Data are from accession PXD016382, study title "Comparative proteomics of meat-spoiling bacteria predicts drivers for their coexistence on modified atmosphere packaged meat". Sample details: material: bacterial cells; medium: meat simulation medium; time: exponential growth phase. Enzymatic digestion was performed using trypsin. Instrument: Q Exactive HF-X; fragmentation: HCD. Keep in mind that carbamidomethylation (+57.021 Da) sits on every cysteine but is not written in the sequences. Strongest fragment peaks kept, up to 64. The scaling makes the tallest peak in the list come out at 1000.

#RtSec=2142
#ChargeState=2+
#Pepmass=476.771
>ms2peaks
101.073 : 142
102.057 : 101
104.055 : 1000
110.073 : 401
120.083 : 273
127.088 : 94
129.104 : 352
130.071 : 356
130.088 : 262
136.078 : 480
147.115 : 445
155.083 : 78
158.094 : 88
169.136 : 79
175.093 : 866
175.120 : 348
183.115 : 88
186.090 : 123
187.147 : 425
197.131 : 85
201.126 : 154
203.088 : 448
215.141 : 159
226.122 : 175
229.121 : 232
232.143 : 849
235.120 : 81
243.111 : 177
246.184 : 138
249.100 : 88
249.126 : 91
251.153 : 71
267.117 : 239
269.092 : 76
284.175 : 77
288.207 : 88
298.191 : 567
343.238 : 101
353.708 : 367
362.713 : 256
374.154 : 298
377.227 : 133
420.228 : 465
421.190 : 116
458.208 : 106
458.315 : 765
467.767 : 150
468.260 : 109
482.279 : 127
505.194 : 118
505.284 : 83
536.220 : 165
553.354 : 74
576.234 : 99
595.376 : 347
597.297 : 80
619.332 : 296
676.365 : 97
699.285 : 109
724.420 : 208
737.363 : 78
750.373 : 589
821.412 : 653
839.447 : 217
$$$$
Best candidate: LDEHGLLR, probability 99%
Molecular formula: C41H69N13O13
Assignments: 458.32 [y4+], 298.19 [y5++], 420.23 [y7++], 110.07 [Imm-H], 353.71 [y6-H2O++], 175.12 [y1+], 595.38 [y5+], 362.71 [y6++], 229.12 [b2+], 839.45 [y7+], 724.42 [y6+], 201.13 [a2+], 467.77 [precursor-H2O++], 468.26 [precursor-NH3++], 102.06 [Imm-E], 158.09 [y1-NH3+], 288.21 [y2+]
Another precursor seems to contribute: MAMNQMVK, 2+, precursor 476.73. Ions: 147.12 [y1+], 203.09 [b2+], 246.18 [y2+], 377.23 [y3+], 505.28 [y4+], 576.23 [b5+], 619.33 [y5+], 750.37 [y6+], 821.41 [y7+]